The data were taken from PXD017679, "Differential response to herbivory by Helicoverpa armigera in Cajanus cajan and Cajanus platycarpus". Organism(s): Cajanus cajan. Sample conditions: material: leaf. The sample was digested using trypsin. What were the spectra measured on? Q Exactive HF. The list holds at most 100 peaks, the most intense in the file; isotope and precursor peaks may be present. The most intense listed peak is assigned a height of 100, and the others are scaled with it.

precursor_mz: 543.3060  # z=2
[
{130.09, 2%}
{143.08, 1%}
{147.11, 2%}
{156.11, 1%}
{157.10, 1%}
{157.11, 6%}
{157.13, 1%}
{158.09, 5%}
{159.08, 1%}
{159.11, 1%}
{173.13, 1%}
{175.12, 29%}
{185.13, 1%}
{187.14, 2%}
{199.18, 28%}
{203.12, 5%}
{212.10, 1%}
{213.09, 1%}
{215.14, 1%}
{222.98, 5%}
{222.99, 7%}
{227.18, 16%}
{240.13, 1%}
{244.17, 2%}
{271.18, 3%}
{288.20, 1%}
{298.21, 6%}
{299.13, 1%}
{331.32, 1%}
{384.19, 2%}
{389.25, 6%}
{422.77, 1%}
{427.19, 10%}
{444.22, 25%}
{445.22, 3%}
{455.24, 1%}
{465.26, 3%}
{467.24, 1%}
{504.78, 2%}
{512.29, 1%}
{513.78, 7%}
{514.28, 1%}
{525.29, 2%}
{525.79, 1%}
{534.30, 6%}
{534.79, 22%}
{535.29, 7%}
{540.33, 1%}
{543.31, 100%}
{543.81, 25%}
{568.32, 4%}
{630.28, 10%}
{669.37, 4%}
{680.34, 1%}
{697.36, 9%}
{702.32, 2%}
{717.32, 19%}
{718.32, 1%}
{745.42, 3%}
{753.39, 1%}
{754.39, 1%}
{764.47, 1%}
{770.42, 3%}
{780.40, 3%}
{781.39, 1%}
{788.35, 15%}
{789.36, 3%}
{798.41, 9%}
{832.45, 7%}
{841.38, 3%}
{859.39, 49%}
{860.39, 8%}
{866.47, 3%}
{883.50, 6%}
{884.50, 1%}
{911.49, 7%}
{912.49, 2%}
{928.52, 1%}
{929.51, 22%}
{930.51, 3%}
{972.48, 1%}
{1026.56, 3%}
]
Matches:
  RPSGGIETLR - 0.99
Modified residues: none; Elemental formula: C45H80N16O15; Theoretical neutral mass: 1084.5989 Da; Intensity explained: 53%; Bonds covered: 8 of 9; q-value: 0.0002; Observed mass: 1084.597 Da
Annotation:
157.11 → y1-H2O
158.09 → y1-NH3
175.12 → y1
271.18 → y2-NH3
288.20 → y2
299.13 → int. PSGG
389.25 → y3
455.24 → b5
465.26 → y9²⁺
534.30 → precursor-H2O²⁺
534.79 → precursor-NH3²⁺
535.29 → precursor-NH3²⁺ 13C
540.33 → a6
543.31 → precursor²⁺
543.81 → precursor²⁺ 13C
568.32 → b6
669.37 → a7
680.34 → b7-NH3
697.36 → b7
745.42 → y7
770.42 → a8
780.40 → b8-H2O
781.39 → b8-NH3
798.41 → b8
832.45 → y8
883.50 → a9
884.50 → a9 13C
911.49 → b9
929.51 → y9
930.51 → y9 13C